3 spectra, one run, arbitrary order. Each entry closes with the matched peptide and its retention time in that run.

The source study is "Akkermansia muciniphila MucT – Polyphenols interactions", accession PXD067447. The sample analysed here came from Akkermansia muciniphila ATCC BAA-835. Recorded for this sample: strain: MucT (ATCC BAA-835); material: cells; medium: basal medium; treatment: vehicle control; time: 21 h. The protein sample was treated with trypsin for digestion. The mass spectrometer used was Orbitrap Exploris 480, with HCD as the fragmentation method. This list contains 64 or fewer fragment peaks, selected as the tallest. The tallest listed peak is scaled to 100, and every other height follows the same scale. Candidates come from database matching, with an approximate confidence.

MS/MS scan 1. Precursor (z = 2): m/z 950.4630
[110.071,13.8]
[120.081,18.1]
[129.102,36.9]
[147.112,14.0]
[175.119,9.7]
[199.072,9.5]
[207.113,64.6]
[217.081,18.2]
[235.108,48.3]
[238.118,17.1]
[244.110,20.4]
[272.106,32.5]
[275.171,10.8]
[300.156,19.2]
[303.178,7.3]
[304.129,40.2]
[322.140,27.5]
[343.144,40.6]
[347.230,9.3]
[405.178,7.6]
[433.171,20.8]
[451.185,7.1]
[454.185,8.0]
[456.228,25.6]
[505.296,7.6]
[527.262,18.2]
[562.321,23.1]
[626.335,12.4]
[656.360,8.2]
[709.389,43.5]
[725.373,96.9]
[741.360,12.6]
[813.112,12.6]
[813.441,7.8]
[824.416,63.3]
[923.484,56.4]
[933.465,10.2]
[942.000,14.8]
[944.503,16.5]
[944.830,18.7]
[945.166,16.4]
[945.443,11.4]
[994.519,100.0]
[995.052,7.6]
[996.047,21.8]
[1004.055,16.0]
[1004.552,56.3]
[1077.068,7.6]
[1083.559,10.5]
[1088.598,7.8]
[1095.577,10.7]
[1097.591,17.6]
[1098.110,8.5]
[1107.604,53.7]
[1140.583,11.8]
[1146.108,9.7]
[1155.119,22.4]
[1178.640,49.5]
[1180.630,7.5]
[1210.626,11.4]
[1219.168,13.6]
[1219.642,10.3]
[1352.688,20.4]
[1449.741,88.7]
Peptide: SFSEPC[Propionamide]ALAVDFGGTSIK
Estimated probability: 90%
Peak labels: imm F at 120.081, y1-H2O at 129.102, y1 at 147.112, SE-H2O internal at 199.072, a2 at 207.113, SE internal at 217.081, b2 at 235.108, PC[Propionamide]-CO internal at 244.110, PC[Propionamide] internal at 272.106, b3-H2O at 304.129, b3 at 322.140, PC[Propionamide]A internal at 343.144, y3 at 347.230, b4-H2O at 433.171, b4 at 451.185, PC[Propionamide]AL internal at 456.228, y5 at 505.296, PC[Propionamide]ALA internal at 527.262, y6 at 562.321, PC[Propionamide]ALAV internal at 626.335, y7 at 709.389, y14^2 at 725.373, y8 at 824.416, y9 at 923.484, y10 at 994.519, y11 at 1107.604, y12 at 1178.640, y13 at 1352.688, y14 at 1449.741
Elution time: 36.7 minutes

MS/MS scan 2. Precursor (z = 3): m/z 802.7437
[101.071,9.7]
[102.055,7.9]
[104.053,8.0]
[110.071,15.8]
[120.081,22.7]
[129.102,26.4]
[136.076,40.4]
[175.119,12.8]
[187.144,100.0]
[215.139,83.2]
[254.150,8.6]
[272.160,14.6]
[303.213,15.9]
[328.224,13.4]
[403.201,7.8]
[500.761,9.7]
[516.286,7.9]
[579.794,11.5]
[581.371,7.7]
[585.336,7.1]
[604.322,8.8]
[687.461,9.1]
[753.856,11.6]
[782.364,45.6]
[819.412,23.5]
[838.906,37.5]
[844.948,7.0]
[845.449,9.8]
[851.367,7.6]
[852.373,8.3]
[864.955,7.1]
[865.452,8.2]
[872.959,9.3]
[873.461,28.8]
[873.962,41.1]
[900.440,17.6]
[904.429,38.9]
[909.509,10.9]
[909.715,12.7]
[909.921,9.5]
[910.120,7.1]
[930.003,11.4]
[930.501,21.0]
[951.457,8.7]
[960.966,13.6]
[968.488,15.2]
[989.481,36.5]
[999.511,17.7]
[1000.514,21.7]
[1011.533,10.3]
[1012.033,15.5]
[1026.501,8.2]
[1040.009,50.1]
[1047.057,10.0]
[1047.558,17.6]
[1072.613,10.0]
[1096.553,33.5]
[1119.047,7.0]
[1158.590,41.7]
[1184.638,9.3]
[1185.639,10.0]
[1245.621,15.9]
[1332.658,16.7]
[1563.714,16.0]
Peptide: TLLTGLMLGC[Propionamide]SSPEISQWDRK
Estimated probability: 90%
Peak labels: imm Q at 101.071, imm E at 102.055, imm M at 104.053, y1-H2O at 129.102, a2 at 187.144, b2 at 215.139, LTG-H2O internal at 254.150, LTG internal at 272.160, y2 at 303.213, b3 at 328.224, TGLM internal at 403.201, y9^2 at 579.794, b6-H2O at 581.371, y4 at 604.322, y12^2 at 753.856, y13^2 at 782.364, y6 at 819.412, y14^2 at 838.906, y15^2 at 904.429, y16^2 at 960.966, y17^2 at 989.481, y18^2 at 1040.009, y19^2 at 1096.553, y9 at 1158.590, y10 at 1245.621, y11 at 1332.658, y13 at 1563.714
Elution time: 40.1 minutes

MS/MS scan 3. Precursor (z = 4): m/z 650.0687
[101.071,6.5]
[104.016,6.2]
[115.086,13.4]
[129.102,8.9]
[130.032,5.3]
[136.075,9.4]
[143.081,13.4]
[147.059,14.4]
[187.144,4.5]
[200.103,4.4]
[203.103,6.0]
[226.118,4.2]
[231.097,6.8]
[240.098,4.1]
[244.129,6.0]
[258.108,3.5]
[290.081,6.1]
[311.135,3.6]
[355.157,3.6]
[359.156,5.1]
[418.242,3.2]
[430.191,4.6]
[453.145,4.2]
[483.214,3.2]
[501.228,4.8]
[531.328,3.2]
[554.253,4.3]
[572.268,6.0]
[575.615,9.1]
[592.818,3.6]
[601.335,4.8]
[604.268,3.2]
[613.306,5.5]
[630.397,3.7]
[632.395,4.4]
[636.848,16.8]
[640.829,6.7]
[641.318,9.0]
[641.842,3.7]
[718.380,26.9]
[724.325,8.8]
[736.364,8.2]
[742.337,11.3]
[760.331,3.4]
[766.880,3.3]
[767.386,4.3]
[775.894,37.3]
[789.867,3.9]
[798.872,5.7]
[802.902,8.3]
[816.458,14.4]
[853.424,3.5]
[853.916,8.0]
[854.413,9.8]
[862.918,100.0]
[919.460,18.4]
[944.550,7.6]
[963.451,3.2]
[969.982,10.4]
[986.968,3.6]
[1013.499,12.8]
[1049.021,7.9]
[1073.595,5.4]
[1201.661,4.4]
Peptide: AATEQASTIC[Propionamide]DYAQEKGEVIRDK
Estimated probability: 90%
Peak labels: imm Q at 101.071, a2 at 115.086, y1-H2O at 129.102, imm Y at 136.075, b2 at 143.081, QA internal at 200.103, TE-CO internal at 203.103, b3-H2O at 226.118, TE internal at 231.097, EQ-H2O internal at 240.098, b3 at 244.129, EQ internal at 258.108, C[Propionamide]D internal at 290.081, b4-H2O at 355.157, TEQ internal at 359.156, y3 at 418.242, ATEQ internal at 430.191, C[Propionamide]DY internal at 453.145, b5 at 501.228, y4 at 531.328, b6-H2O at 554.253, b6 at 572.268, y14^3 at 575.615, y10-NH3^2 at 592.818, y10^2 at 601.335, y15^3 at 613.306, y5 at 630.397, y11^2 at 636.848, y12^2 at 718.380, b8-H2O at 742.337, y13-NH3^2 at 767.386, y13^2 at 775.894, y7 at 816.458, y14-H2O^2 at 853.916, y14-NH3^2 at 854.413, y14^2 at 862.918, y15^2 at 919.460, y8 at 944.550, y16^2 at 969.982, y17^2 at 1013.499, y18^2 at 1049.021, y9 at 1073.595, y10 at 1201.661
Elution time: 23.2 minutes